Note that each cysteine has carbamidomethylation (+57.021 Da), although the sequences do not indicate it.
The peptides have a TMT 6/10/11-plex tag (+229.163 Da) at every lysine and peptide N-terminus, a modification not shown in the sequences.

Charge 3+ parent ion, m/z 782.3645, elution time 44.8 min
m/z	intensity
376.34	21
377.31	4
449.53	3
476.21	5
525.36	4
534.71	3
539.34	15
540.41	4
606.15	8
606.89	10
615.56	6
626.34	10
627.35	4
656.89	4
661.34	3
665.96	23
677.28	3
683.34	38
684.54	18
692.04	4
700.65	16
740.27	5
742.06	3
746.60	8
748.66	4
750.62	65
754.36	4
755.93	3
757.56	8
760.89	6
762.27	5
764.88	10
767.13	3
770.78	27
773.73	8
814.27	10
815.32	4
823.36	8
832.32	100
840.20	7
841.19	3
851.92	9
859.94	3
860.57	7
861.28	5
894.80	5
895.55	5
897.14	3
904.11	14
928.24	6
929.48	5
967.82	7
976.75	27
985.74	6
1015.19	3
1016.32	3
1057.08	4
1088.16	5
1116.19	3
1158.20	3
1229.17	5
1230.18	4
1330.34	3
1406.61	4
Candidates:
1. SDSGTYGCTATSNMGSYK 0.99
PTMs: only the fixed ones
Explained intensity: 40%
Bonds covered: 7 of 17
Protein match: Cell adhesion molecule 3 (CADM3, Q8N126)
Residues: 292-309
Precursor neutral mass: 2344.072 Da
What each peak is:
376.34 y1
377.31 y1 isotope
539.34 y2
540.41 y2 isotope
626.34 y3
627.35 y3 isotope
665.96 b11^2+
677.28 b5
683.34 y4
814.27 y5
815.32 y5 isotope
832.32 b14^2+
860.57 b15^2+
904.11 b16^2+

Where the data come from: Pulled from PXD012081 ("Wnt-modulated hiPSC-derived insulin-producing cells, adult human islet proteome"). The biological material was derived from Homo sapiens. Digested with trypsin. Acquired on Orbitrap Fusion with CID. Fragment tolerance: 0.5 m/z.